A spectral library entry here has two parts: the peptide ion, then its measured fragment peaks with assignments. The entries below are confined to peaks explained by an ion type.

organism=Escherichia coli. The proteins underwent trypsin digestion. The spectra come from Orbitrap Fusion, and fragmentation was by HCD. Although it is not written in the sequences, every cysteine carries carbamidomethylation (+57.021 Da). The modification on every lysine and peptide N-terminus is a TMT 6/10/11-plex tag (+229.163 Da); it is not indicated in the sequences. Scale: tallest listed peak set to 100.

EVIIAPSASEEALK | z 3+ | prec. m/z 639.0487
peak 359.218 11 = b1
peak 376.281 81 = y1
peak 458.287 26 = b2
peak 489.366 48 = y2
peak 560.403 46 = y3
peak 571.371 60 = b3
peak 684.455 62 = b4
peak 689.445 24 = y4
peak 755.492 100 = b5
peak 818.488 9 = y5
peak 905.519 10 = y6
Est. probability: 99%

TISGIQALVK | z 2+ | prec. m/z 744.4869
peak 331.224 49 = b1
peak 376.282 100 = y1
peak 444.308 32 = b2
peak 475.350 35 = y2
peak 531.340 19 = b3
peak 588.362 31 = b4
peak 588.435 25 = y3
peak 659.472 24 = y4
peak 701.445 26 = b5
peak 735.482 18 = precursor-H2O++
peak 787.530 29 = y5
peak 829.504 35 = b6
peak 900.541 41 = b7
peak 1013.625 35 = b8
peak 1044.668 39 = y8
peak 1157.752 21 = y9
Est. probability: 99%